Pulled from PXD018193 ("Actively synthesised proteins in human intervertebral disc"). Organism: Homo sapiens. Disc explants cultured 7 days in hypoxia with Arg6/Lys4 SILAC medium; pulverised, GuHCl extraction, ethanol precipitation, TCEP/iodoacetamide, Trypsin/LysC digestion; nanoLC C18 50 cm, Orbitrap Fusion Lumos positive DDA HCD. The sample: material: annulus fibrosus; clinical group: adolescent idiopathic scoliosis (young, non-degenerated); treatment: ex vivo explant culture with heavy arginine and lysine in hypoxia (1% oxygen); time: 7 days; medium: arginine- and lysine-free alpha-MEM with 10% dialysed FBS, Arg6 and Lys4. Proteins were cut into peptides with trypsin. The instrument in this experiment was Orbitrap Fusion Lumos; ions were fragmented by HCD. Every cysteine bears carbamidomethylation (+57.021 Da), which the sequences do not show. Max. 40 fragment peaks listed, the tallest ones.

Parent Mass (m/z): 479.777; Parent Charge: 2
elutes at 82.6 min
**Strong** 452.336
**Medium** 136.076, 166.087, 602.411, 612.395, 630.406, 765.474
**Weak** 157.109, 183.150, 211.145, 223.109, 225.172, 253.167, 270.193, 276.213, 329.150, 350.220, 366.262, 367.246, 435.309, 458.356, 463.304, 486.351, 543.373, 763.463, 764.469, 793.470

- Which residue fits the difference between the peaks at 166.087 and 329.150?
  It works out to 163.063, which fits tyrosine (Y) (residue mass 163.063).

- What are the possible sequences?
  {"R[+6.0201]LPIGSYF": "99%"}

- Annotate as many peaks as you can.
  136.076	Imm-Y
166.087	y1
276.213	b2
329.150	y2
458.356	a4
486.351	b4
543.373	b5
602.411	a6
612.395	b6-H2O
630.406	b6
765.474	a7
793.470	b7

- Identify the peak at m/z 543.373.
  What appears at m/z 543.373 is b5, namely the first 5 residues (RLPIG), charge 1+.

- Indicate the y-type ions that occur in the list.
  y1 and y2.

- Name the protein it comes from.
  Mimecan (OGN, P20774), residues 291 to 298.